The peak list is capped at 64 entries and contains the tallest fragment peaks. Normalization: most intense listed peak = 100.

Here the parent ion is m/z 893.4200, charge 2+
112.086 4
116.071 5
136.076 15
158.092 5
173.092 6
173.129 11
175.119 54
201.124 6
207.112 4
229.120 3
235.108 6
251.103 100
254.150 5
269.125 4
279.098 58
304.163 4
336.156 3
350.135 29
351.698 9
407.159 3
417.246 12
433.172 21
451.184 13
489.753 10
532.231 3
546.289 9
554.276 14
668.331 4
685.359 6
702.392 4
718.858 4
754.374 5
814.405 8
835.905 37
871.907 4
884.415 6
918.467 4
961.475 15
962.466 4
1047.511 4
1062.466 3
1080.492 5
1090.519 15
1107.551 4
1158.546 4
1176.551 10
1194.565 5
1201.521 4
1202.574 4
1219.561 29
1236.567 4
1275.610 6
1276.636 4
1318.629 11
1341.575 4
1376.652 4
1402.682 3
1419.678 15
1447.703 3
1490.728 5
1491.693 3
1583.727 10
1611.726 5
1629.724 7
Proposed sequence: no reliable match

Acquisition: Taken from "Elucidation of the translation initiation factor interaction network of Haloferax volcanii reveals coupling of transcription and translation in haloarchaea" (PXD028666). Organism of origin: Haloferax volcanii. The study maps the protein-protein interaction network of archaeal translation initiation factors and RNA polymerase subunits in Haloferax volcanii. N-terminally His6-tagged baits were overproduced in deletion or wild-type strains, affinity isolated under high salt, and co-isolated proteins identified by LC-MS/MS, with DHFR-overproducing and empty-vector strains as negative controls, in three biological replicates. Sample details: material: cytoplasmic extract, nickel affinity eluate; extract: His6-tag co-affinity isolation, tryptic digest. Cleavage enzyme: trypsin. The measurements used LTQ Orbitrap Velos as the mass spectrometer and HCD for fragmentation.